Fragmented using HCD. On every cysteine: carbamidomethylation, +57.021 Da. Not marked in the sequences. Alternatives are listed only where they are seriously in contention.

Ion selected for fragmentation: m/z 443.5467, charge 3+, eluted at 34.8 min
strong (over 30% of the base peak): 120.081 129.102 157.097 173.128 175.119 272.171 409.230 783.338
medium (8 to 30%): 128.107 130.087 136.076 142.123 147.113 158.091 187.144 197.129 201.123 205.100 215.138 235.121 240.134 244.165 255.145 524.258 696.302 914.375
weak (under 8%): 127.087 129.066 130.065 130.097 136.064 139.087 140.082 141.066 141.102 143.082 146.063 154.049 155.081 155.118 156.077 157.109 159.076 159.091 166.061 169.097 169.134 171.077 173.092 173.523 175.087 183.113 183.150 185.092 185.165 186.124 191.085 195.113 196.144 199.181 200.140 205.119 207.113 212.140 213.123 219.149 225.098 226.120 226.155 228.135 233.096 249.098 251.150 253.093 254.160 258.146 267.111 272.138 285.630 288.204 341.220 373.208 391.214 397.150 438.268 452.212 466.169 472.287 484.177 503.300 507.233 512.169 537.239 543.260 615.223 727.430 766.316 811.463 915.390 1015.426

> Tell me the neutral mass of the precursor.
Result 1327.618 Da; calc: (m/z − 1.00728) × 3.

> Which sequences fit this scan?
TVITMSGDDHPR
Match confidence: 99%

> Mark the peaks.
157.109 [y(1)-18], 158.091 [y(1)-17], 173.128 [a(2)], 175.119 [y(1)], 183.113 [b(2)-18], 187.144 [internal IT-28], 197.129 [internal IT-18], 201.123 [b(2)], 205.100 [internal TM-28], 205.119 [y(3)^2+], 215.138 [internal IT], 225.098 [internal DH-28], 233.096 [internal TM], 235.121 [internal HP], 253.093 [internal DH], 254.160 [y(2)-18], 255.145 [y(2)-17], 272.171 [y(2)], 409.230 [y(3)], 507.233 [y(4)-17], 524.258 [y(4)], 696.302 [y(6)], 766.316 [y(7)-17], 783.338 [y(7)], 914.375 [y(8)], 1015.426 [y(9)]

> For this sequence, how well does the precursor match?
The error is -0.6 ppm, given a calculated m/z of 443.5470.

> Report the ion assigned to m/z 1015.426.
The ion y(9) gives the peak at m/z 1015.426; it corresponds to the last 9 residues (TMSGDDHPR), charge 1+.

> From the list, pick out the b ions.
b2.

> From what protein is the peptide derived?
Prolow-density lipoprotein receptor-related protein 1 (LRP1, Q07954), residues 2324 to 2335.